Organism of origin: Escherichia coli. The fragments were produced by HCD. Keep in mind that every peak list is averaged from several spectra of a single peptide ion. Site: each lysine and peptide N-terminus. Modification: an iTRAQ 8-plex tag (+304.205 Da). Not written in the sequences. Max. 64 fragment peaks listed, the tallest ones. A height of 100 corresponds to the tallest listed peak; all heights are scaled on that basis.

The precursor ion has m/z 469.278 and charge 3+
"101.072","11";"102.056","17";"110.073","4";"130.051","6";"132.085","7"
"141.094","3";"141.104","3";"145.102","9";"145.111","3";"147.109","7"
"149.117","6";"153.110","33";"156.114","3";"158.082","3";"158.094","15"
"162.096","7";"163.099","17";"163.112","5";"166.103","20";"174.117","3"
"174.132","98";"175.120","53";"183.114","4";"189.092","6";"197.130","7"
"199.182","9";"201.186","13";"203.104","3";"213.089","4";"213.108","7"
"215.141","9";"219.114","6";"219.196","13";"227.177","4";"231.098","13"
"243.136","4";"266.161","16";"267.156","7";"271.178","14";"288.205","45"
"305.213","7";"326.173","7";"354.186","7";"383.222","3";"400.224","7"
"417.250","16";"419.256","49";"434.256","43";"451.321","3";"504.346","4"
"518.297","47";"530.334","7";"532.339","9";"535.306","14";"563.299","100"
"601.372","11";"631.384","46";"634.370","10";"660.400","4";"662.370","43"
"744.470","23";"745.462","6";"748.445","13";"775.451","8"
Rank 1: EEVLLTEIR
Confidence in the match: secure, 99%
Mods: only the fixed ones | Theoretical neutral mass: 1404.8131 Da | Explained intensity: 56% | Bond coverage: 8 of 8 | Protein match: Large-conductance mechanosensitive channel (mscL, P0A742)
Ion assignments: {"175.120": "y1", "288.205": "y2", "417.250": "y3", "518.297": "y4", "631.384": "y5", "744.470": "y6", "434.256": "b1", "563.299": "b2", "662.370": "b3", "775.451": "b4", "158.094": "y1-17", "271.178": "y2-17", "400.224": "y3-17", "535.306": "a2", "634.370": "a3", "197.130": "internal LT-18", "199.182": "internal LL-28", "203.104": "internal TE-28", "213.089": "internal TE-18", "215.141": "internal LT", "227.177": "internal LL", "231.098": "internal TE", "243.136": "internal EI", "102.056": "E immonium", "305.213": "whole tag", "745.462": "y6 iso1"}